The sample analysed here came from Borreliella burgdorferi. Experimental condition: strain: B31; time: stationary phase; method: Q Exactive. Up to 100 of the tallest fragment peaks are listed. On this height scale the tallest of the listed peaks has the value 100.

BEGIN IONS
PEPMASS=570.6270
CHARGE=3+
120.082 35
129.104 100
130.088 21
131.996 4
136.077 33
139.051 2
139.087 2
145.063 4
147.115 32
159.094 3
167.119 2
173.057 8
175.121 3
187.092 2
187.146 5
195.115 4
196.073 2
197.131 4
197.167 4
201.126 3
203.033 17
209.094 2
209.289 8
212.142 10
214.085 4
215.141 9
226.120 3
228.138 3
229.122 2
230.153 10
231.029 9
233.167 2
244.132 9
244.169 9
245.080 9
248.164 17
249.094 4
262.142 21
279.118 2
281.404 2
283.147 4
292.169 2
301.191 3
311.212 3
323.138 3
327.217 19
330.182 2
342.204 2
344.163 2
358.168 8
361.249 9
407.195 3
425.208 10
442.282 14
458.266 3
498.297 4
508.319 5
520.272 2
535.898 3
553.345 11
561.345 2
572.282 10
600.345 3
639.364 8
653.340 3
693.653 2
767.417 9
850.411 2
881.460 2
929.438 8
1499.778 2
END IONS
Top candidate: KYLTM(+15.99)KFELDYDK, 99%
Molecular formula: C79H120N16O24S
Calculated mass: 1708.8382 Da
Matched intensity: 49%
Observed mass: 1708.859 Da
Order not shown by the fragments: K1-Y2, L3-M5, F7-D10
Matched peaks:
* 129.104 = y1-H2O
* 120.082 = F immonium
* 136.077 = Y immonium
* 147.115 = y1
* 130.088 = y1-NH3
* 262.142 = y2
* 425.208 = y3
* 244.132 = y2-H2O
* 929.438 = y7
* 358.168 = internal-ELD
* 653.340 = b5
* 407.195 = y3-H2O
* 292.169 = b2
* 1499.778 = b12-CH4SO
* 520.272 = b8-H2O++